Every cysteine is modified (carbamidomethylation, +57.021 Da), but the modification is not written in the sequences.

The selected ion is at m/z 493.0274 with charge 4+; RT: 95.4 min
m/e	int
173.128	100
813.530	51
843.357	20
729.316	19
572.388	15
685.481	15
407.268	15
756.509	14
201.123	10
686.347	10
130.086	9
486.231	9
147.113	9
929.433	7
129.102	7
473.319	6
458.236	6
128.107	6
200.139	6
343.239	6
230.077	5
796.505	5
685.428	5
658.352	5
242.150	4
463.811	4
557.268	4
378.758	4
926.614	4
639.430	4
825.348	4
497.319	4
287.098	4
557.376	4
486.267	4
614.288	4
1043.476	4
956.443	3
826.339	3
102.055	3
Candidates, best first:
* SLERAEAGDNLGALVRGLK, confident
Modifications: none
Formula: C83H145N27O28
Calculated mass: 1968.0752 Da
Precursor mass error: +2.7 ppm
Intensity explained: 74%
Bond coverage: 11 of 18
From protein: Elongation factor Tu, mitochondrial (Tufm, Q8BFR5)
Location: 312-330
Fragment annotation:
mz,ion
102.055,E immonium
129.102,y1-H2O
130.086,y1-NH3
147.113,y1
173.128,a2
201.123,b2
230.077,internal DN
242.150,internal LGA
287.098,internal GDN
343.239,y6(2+)
378.758,y7(2+)
407.268,y8(2+)
463.811,y9(2+)
473.319,y4
486.231,internal ERAE
486.267,b4
572.388,y5
658.352,a6
686.347,b6
756.509,y7
796.505,y8-NH3
813.530,y8
926.614,y9
929.433,b9
1043.476,b10

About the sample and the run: Organism: Mus musculus. The sample: fraction: SAX fraction pH 11. Protease used: trypsin. Fragmented by HCD.